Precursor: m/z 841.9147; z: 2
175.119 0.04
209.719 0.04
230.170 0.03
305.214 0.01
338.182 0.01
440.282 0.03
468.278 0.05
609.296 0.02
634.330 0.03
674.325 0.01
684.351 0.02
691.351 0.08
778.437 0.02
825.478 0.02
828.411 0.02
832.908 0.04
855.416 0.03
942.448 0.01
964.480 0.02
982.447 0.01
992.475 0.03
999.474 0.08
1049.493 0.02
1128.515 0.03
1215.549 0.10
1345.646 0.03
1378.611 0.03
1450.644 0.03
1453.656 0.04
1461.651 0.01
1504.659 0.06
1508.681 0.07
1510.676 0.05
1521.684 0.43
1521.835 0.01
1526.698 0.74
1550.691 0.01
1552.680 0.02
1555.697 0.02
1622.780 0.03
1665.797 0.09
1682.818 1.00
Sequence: (+304.21)-YSEGNHGPAQYR [very high, 99%]
Modified residues: a TMTpro tag on the N-terminus; Formula: C67[13C]7H108N20[15N]2O23; Error: +0.9 ppm; Cleavages seen: 10 of 11; Precursor neutral mass: 1681.815 Da; Residues whose order the peaks leave open: P8-A9
Peak labels:
ion	m/z
y1	175.119
intact tag	305.214
y2	338.182
a1	440.282
b1	468.278
b9^2+	609.296
y5	634.330
y6-NH3	674.325
b3	684.351
y6	691.351
y7	828.411
p-H2O^2+	832.908
b5	855.416
y8	942.448
a6	964.480
y9-NH3	982.447
b6	992.475
y9	999.474
b7	1049.493
y10	1128.515
y11	1215.549
b10	1345.646
p	1682.818

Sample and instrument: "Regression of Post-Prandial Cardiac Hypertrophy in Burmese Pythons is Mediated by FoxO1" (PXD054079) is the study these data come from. The biological material was derived from Python bivittatus. Sample details: material: heart ventricle tissue; mixed: pooled feeding timepoints (TMT multiplex). Digestion enzyme: trypsin. The instrument was Q Exactive HF-X. Note that fragments of known charge are reported as if singly charged.